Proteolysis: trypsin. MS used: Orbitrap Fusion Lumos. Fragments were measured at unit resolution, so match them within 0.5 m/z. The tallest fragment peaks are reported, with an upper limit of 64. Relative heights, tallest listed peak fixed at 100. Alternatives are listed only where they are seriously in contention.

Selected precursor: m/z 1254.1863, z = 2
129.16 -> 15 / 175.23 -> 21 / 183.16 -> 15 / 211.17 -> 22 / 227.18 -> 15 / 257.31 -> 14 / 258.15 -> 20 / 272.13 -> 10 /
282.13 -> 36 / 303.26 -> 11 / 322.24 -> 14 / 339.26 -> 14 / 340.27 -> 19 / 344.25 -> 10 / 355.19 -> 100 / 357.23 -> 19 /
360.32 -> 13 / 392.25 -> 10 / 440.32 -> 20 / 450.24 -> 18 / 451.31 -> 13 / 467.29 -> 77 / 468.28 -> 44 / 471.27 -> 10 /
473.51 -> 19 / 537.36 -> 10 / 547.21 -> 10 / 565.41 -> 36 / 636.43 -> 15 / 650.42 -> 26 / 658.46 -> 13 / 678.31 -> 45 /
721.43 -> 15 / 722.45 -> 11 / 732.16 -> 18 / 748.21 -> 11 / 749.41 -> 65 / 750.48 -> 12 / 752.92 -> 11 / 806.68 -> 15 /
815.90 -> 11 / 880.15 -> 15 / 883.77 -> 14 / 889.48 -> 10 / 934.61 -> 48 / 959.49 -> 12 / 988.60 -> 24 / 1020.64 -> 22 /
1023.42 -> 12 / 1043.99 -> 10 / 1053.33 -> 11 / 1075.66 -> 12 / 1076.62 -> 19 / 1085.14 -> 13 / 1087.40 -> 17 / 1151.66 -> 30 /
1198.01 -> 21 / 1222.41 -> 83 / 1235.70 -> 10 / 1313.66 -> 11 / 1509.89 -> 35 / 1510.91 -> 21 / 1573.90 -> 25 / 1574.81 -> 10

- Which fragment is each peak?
  175.23 [y1+], 303.26 [y3+], 360.32 [y4+], 1023.42 [y11+], 1151.66 [y12+], 1573.90 [y16+], 880.15 [y18++], 1020.64 [y21++], 1198.01 [y24++], 211.17 [b2+], 340.27 [b3+], 565.41 [b5+], 678.31 [b6+], 749.41 [b7+], 934.61 [b9+], 322.24 [b3-H2O+], 450.24 [b4-H2O+], 183.16 [a2+], 440.32 [a4+], 537.36 [a5+], 650.42 [a6+], 721.43 [a7+], 750.48 [b7+ isotope], 1574.81 [y16+ isotope]

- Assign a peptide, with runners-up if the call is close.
  LPEQPLAGKPVLIQTSSM[Oxidation]GAIGGAR
How sure: 99%
Other contenders: none in contention